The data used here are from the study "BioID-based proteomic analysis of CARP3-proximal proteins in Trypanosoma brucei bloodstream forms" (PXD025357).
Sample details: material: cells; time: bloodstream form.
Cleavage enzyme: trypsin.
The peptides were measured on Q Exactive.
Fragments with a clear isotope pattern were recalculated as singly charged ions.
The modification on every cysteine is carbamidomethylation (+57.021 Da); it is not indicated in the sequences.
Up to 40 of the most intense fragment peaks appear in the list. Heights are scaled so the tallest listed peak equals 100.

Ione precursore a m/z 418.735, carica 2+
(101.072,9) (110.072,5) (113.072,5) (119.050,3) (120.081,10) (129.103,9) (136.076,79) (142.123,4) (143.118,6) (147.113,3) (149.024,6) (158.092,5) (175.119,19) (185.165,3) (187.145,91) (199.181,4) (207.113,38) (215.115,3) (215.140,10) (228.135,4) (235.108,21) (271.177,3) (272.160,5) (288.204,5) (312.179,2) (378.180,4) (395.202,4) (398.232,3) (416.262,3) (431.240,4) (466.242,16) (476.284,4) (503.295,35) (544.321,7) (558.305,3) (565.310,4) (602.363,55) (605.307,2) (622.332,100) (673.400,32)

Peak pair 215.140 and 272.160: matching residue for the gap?
Gap of 57.020 observed, consistent with residue mass 57.021 for glycine (G).

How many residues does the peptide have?
The peptide has 8 residues.

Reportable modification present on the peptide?
No, none to report.

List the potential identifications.
TIGVAYGR (0.90)

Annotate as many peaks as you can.
imm(Y) 136.076; y(1)-17 158.092; y(1) 175.119; a(2) 187.145; y(2)-17 215.115; b(2) 215.140; int(GVA) 228.135; b(3) 272.160; y(3)-17 378.180; y(3) 395.202; y(4) 466.242; y(5) 565.310; y(6)-17 605.307; y(6) 622.332
Another precursor seems to contribute: YAVSQLR (2+), giving b(2) 235.108; y(2) 288.204; y(3) 416.262; y(4) 503.295; y(5) 602.363; y(6) 673.400